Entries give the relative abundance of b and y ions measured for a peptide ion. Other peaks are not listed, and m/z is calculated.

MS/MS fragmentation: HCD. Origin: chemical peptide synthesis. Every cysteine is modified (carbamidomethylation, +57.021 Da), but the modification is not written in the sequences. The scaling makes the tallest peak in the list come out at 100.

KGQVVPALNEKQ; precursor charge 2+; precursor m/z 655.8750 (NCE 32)
	147.076 [25] [y1]
	186.124 [8] [b2]
	275.171 [37] [y2]
	305.190 [2] [b6 2+]
	314.182 [14] [b3]
	340.708 [1] [b7 2+]
	400.219 [2] [y7 2+]
	404.214 [9] [y3]
	413.251 [39] [b4]
	454.272 [1] [b9 2+]
	512.319 [100] [b5]
	518.257 [16] [y4]
	518.793 [3] [b10 2+]
	582.840 [2] [b11 2+]
	609.372 [3] [b6]
	631.341 [10] [y5]
	680.409 [28] [b7]
	702.378 [5] [y6]
	793.493 [33] [b8]
	799.431 [96] [y7]
	898.499 [21] [y8]
	907.536 [20] [b9]
	997.568 [6] [y9]
	1036.579 [32] [b10]
	1164.674 [4] [b11]
	1182.648 [9] [y11]

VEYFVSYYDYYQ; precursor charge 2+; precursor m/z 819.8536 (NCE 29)
	147.076 [100] [y1]
	229.118 [26] [b2]
	310.140 [60] [y2]
	392.182 [25] [b3]
	473.203 [7] [y3]
	539.250 [25] [b4]
	638.318 [11] [b5]
	725.350 [5] [b6]
	751.293 [9] [y5]
	888.414 [7] [b7]
	1166.504 [7] [b9]

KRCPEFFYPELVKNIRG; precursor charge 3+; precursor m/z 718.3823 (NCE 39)
	232.140 [8] [y2]
	285.203 [7] [b2]
	294.185 [6] [y5 2+]
	336.168 [8] [b5 2+]
	345.224 [7] [y3]
	409.703 [23] [b6 2+]
	445.234 [4] [b3]
	459.267 [24] [y4]
	483.237 [8] [b7 2+]
	513.309 [10] [y9 2+]
	587.362 [50] [y5]
	671.329 [25] [b5]
	686.431 [44] [y6]
	799.515 [44] [y7]
	818.398 [31] [b6]
	928.557 [35] [y8]
	965.466 [20] [b7]
	1025.610 [100] [y9]
	1128.530 [8] [b8]
	1188.674 [7] [y10]

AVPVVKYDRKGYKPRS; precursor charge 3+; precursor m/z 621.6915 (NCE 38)
	106.050 [5] [y1]
	171.113 [9] [b2]
	268.166 [3] [b3]
	359.204 [7] [y3]
	487.299 [3] [y4]
	496.293 [24] [y8 2+]
	553.807 [5] [y9 2+]
	635.339 [31] [y10 2+]
	699.386 [49] [y11 2+]
	707.383 [6] [y6]
	748.920 [100] [y12 2+]
	798.454 [37] [y13 2+]
	835.478 [5] [y7]
	846.981 [59] [y14 2+]

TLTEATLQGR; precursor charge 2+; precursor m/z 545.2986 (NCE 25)
	175.119 [4] [y1]
	215.139 [68] [b2]
	232.140 [10] [y2]
	316.187 [14] [b3]
	360.199 [14] [y3]
	438.233 [43] [y8 2+]
	445.229 [7] [b4]
	473.283 [15] [y4]
	494.775 [5] [y9 2+]
	516.266 [11] [b5]
	574.331 [31] [y5]
	617.314 [5] [b6]
	645.368 [40] [y6]
	774.410 [31] [y7]
	858.457 [5] [b8]
	875.458 [100] [y8]

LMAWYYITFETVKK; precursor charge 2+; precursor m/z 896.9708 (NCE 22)
	147.113 [17] [y1]
	245.132 [40] [b2]
	275.208 [15] [y2]
	316.169 [47] [b3]
	374.276 [6] [y3]
	475.324 [13] [y4]
	502.248 [32] [b4]
	604.366 [8] [y5]
	646.350 [6] [y10 2+]
	665.312 [27] [b5]
	739.390 [44] [y11 2+]
	751.435 [20] [y6]
	774.909 [100] [y12 2+]
	828.375 [18] [b6]
	840.429 [20] [y13 2+]
	852.483 [45] [y7]
	941.459 [12] [b7]
	965.567 [42] [y8]
	1042.507 [4] [b8]
	1128.630 [86] [y9]
	1189.575 [4] [b9]
	1291.693 [83] [y10]
	1318.618 [4] [b10]
	1477.773 [21] [y11]
	1548.810 [20] [y12]

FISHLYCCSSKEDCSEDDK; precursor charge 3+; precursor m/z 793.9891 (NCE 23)
	147.113 [8] [y1]
	261.160 [12] [b2]
	262.140 [31] [y2]
	485.251 [12] [b4]
	753.272 [10] [y6]
	814.348 [12] [b13 2+]
	891.816 [39] [y14 2+]
	948.358 [13] [y15 2+]
	997.341 [10] [y8]
	1016.888 [31] [y16 2+]
	1059.914 [40] [b17 2+]
	1060.404 [100] [y17 2+]
	1117.427 [13] [b18 2+]

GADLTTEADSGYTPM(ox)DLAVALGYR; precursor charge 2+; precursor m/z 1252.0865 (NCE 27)
	129.066 [1] [b2]
	175.119 [8] [y1]
	244.093 [8] [b3]
	338.182 [7] [y2]
	357.177 [6] [b4]
	395.204 [53] [y3]
	458.225 [16] [b5]
	508.288 [28] [y4]
	559.272 [7] [b6]
	579.325 [70] [y5]
	678.393 [27] [y6]
	688.315 [12] [b7]
	749.430 [26] [y7]
	759.352 [13] [b8]
	862.515 [12] [y8]
	874.379 [11] [b9]
	961.411 [8] [b10]
	977.541 [7] [y9]
	1018.432 [5] [b11]
	1023.478 [2] [y19 2+]
	1074.002 [2] [y20 2+]
	1181.496 [11] [b12]
	1221.630 [100] [y11]
	1282.543 [15] [b13]
	1322.677 [51] [y12]
	1485.741 [12] [y13]
	1542.762 [20] [y14]
	1629.794 [20] [y15]
	1641.658 [1] [b16]
	1744.821 [17] [y16]
	1815.858 [15] [y17]
	1924.848 [3] [b19]
	1944.901 [5] [y18]

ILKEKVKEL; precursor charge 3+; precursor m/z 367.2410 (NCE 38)
	132.102 [60] [y1]
	389.239 [100] [y3]
	437.274 [18] [y7 2+]
	488.308 [19] [y4]
	616.403 [23] [y5]
	745.445 [30] [y6]
	873.540 [22] [y7]

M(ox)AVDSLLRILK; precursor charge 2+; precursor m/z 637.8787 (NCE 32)
	147.113 [32] [y1]
	219.080 [59] [b2]
	260.197 [16] [y2]
	318.148 [55] [b3]
	373.281 [6] [y3]
	421.795 [3] [y7 2+]
	433.175 [14] [b4]
	451.742 [30] [b8 2+]
	479.308 [4] [y8 2+]
	508.284 [10] [b9 2+]
	528.842 [15] [y9 2+]
	529.382 [14] [y4]
	564.361 [5] [y10 2+]
	642.466 [22] [y5]
	755.550 [14] [y6]
	842.582 [49] [y7]
	902.476 [12] [b8]
	957.609 [100] [y8]
	1015.560 [10] [b9]
	1056.678 [60] [y9]
	1127.715 [14] [y10]
	1128.645 [16] [b10]